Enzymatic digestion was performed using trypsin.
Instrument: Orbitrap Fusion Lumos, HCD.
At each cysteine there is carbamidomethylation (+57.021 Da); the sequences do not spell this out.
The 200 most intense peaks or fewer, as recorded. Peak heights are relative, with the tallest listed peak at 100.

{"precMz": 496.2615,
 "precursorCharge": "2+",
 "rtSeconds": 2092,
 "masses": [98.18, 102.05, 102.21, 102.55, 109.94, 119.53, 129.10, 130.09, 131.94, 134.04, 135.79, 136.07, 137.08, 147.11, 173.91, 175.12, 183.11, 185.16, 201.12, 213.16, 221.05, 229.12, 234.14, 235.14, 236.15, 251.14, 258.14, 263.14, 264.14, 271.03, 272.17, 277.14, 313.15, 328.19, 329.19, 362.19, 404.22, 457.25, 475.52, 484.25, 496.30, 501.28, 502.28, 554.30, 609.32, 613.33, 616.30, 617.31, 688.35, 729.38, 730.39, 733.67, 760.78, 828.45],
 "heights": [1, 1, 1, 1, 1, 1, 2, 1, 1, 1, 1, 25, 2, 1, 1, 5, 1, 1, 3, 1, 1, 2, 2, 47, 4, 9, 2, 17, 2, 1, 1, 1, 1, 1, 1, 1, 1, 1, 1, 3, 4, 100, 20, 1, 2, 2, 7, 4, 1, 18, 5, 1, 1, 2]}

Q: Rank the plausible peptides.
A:
* YVIDPGTAR, probability 99%

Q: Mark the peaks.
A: 175.12 y1; 404.22 y4; 501.28 y5; 251.14 y5 2+; 616.30 y6; 729.38 y7; 828.45 y8; 263.14 b2; 329.19 y3-H2O; 484.25 y5-NH3; 235.14 a2; 185.16 VI-CO internal; 201.12 ID-CO internal; 213.16 VI internal; 229.12 ID internal; 328.19 VID internal; 136.07 imm. Y; 137.08 imm. Y isotope; 236.15 a2 isotope; 264.14 b2 isotope; 502.28 y5 isotope; 617.31 y6 isotope; 730.39 y7 isotope

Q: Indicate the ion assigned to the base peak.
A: m/z 501.28: y5, the last 5 residues (PGTAR), charge 1+.

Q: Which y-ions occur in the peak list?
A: y1, y4, y5, y6, y7 and y8.